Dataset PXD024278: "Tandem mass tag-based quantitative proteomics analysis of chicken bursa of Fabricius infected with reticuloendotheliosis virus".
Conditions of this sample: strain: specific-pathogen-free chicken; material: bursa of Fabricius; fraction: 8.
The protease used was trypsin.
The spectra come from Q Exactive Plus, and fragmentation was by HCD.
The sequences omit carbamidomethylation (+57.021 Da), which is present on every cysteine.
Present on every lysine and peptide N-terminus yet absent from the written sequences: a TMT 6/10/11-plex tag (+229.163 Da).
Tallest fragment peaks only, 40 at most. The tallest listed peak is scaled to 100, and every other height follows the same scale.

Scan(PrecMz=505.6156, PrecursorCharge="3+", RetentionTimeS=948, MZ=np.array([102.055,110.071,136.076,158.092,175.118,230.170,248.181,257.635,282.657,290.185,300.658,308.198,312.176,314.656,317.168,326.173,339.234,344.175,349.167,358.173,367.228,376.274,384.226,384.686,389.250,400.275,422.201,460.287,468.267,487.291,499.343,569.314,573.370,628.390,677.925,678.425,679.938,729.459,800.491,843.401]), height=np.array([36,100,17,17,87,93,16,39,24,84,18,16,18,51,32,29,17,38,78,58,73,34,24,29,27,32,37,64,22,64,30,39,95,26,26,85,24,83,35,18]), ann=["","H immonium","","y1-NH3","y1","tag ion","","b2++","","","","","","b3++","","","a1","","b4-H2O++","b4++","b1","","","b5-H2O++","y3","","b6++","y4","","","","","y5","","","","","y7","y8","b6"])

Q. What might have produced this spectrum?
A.
1. HM(+15.99)NSAGVLATLR, high

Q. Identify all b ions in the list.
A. b1, b2, b3, b4 and b6.

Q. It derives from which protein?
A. 3'(2'),5'-bisphosphate nucleotidase 1 (BPNT1, A0A8V0YUH9), residues 338 to 349; it is shared, with other genes numbering 1.

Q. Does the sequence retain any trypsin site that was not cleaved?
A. None were missed.

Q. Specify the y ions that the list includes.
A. y1, y3, y4, y5, y7 and y8.